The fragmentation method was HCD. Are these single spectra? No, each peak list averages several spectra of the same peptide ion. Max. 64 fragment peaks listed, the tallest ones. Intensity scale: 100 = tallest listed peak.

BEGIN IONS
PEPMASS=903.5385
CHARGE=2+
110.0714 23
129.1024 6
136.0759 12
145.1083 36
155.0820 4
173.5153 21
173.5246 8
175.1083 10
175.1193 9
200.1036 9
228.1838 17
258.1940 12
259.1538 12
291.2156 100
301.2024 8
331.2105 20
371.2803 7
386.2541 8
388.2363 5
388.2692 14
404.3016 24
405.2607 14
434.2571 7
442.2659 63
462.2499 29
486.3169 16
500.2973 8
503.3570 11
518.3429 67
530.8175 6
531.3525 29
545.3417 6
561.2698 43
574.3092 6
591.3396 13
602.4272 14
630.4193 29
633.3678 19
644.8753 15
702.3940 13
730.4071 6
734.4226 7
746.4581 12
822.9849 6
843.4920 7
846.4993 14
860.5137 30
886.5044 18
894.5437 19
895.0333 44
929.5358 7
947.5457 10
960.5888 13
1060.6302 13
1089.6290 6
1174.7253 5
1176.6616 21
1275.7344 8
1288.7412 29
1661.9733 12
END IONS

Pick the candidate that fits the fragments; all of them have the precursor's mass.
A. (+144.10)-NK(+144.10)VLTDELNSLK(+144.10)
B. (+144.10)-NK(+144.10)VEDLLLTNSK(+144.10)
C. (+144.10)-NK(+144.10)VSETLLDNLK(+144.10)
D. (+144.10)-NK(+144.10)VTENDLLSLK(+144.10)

C

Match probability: 99%
Matched peaks: {"291.22": "y1", "404.30": "y2", "518.34": "y3", "633.37": "y4", "746.46": "y5", "960.59": "y7", "1089.63": "y8", "1176.66": "y9", "1275.73": "y10", "259.15": "b1", "531.35": "b2", "630.42": "b3", "846.50": "b5", "947.55": "b6", "1060.63": "b7", "530.82": "b7(2+)", "1288.74": "b9", "644.88": "b9(2+)", "929.54": "b6-18", "503.36": "a2", "602.43": "a3", "894.54": "precursor-18(2+)", "895.03": "precursor-17(2+)", "145.11": "intact tag"}